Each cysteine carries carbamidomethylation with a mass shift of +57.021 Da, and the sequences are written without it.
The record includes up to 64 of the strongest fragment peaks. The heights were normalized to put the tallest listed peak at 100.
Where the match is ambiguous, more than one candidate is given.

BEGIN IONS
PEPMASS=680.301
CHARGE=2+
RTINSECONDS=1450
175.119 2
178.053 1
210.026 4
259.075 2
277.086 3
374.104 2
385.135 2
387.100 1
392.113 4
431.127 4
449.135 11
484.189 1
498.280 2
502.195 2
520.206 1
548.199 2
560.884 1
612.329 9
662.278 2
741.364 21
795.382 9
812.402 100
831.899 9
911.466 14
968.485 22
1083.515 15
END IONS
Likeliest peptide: (fo)-TM(ox)DGVAENSHVR
Probability: 75%
Competing matches: T(fo)M(ox)DGVAENSHVR (15%)
Positional isomers that this scan does not fully resolve.
From protein: Betaine lipid synthase (BTA1, Q6DN05)
Taxon: Chlamydomonas reinhardtii
Neutral mass: 1358.587 Da
Identified fragments under the best match:
y1 +R 175.119
y4 +SHV 498.280
y5 +N 612.329
y6 +E 741.364
y7 +A 812.402
y8 +V 911.466
y9 +G 968.485
y10 +D 1083.515
b2 +(fo)-TM(ox) 277.086
b3 +D 392.113
b4 +G 449.135
b5 +V 548.199
y7-NH3 795.382
b2-H2O 259.075
b3-H2O 374.104
b4-CH4SO 385.135
b4-H2O 431.127
a5 520.206

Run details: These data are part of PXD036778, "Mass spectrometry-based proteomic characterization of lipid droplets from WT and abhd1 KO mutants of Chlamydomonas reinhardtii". Species of origin: Chlamydomonas reinhardtii. Recorded for this sample: material: isolated lipid droplets; treatment: nitrogen starvation; genotype: abhd1-2 knockout. Peptides were generated by digestion with trypsin. The instrument was Q Exactive HF.